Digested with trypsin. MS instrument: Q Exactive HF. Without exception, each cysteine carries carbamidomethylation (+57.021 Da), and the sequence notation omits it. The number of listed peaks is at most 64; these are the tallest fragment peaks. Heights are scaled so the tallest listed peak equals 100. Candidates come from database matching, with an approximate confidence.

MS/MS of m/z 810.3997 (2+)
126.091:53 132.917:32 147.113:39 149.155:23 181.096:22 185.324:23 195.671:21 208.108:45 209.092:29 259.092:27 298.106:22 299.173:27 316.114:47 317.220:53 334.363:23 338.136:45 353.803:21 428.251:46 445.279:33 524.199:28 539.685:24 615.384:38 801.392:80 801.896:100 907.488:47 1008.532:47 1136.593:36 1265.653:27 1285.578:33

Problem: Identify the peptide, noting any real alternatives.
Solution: {"QPEEGATYEGIQK[+42.0106]K": "fairly confident"}

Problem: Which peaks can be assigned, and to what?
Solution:
801.90  precursor-NH3++
801.39  precursor-H2O++
126.09  imm. K(ac)-NH3
317.22  y2+
316.11  internal-EEG
907.49  y7+
1008.53  y8+
428.25  y3-NH3+
338.14  b3-NH3+
208.11  b2-H2O+
147.11  y1+
615.38  y5+
1136.59  y10+
1285.58  b12-H2O+
445.28  y3+
209.09  b2-NH3+
524.20  b5-NH3+
299.17  internal-QK[+42.0106]
1265.65  y11+
259.09  internal-EE
298.11  internal-EEG-H2O

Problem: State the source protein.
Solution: Cytosolic 10-formyltetrahydrofolate dehydrogenase (ALDH1L1, O75891), residues 193 to 206; it is shared, with other genes numbering 1.